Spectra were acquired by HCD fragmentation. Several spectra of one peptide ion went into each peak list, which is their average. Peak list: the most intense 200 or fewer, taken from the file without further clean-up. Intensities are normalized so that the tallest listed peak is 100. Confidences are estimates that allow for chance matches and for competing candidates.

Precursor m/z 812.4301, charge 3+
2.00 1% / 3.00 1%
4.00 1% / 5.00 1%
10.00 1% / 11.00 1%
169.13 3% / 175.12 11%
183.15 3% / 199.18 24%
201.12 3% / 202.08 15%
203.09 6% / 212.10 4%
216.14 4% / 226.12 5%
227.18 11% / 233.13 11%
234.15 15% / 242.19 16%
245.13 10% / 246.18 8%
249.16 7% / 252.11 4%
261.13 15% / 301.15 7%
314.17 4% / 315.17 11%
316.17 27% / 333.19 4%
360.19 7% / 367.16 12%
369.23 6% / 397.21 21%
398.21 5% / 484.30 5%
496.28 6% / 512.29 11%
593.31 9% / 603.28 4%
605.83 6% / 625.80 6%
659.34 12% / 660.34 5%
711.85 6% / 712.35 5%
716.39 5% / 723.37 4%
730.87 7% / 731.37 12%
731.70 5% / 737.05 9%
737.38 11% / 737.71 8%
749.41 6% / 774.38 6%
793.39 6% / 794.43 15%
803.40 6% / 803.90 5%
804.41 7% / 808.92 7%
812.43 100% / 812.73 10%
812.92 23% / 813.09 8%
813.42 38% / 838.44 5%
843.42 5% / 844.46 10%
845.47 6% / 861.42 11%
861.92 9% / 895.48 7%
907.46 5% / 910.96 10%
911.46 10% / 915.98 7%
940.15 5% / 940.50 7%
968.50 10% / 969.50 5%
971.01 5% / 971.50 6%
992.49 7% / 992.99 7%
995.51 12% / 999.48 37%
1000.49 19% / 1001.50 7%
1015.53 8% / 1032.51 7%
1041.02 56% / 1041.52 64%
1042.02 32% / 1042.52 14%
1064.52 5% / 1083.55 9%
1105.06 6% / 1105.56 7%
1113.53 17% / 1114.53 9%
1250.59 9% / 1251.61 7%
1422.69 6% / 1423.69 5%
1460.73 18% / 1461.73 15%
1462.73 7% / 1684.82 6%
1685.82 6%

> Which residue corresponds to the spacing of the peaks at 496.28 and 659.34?
With a residue mass of 163.06, tyrosine (Y) matches the gap of 163.06.

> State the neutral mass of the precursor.
2434.268 Da = 3 × (m/z − 1.00728).

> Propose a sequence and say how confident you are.
LLKPYVGGFPLHNPQDYVYSK, high

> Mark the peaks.
234.15 = y(2) | 397.21 = y(3) | 496.28 = y(4) | 659.34 = y(5) | 774.38 = y(6) | 999.48 = y(8) | 1113.53 = y(9) | 1250.59 = y(10) | 625.80 = y(10)++ | 1460.73 = y(12) | 730.87 = y(12)++ | 804.41 = y(13)++ | 861.42 = y(15)++ | 910.96 = y(16)++ | 992.49 = y(17)++ | 1041.02 = y(18)++ | 1105.06 = y(19)++ | 737.05 = y(19)+++ | 227.18 = b(2) | 216.14 = y(2)-H2O | 1032.51 = y(18)-NH3++ | 169.13 = b(3)-H2O++ | 199.18 = a(2) | 812.43 = parent+++ | 212.10 = NP internal | 226.12 = PQ internal | 233.13 = PY-CO internal | 242.19 = LK internal | 245.13 = FP internal | 252.11 = HN internal | 261.13 = PY internal | 360.19 = PYV internal | 603.28 = PQDYV internal | 398.21 = y(3) isotope | 660.34 = y(5) isotope | 731.37 = y(12)++ isotope | 737.38 = y(19)+++ isotope | 737.71 = y(19)+++ 2nd isotope | 861.92 = y(15)++ isotope | 911.46 = y(16)++ isotope | 992.99 = y(17)++ isotope | 1000.49 = y(8) isotope | 1001.50 = y(8) 2nd isotope | 1041.52 = y(18)++ isotope | 1042.02 = y(18)++ 2nd isotope | 1042.52 = y(18)++ 3rd isotope | 1105.56 = y(19)++ isotope | 1114.53 = y(9) isotope | 1251.61 = y(10) isotope | 1461.73 = y(12) isotope | 1462.73 = y(12) 2nd isotope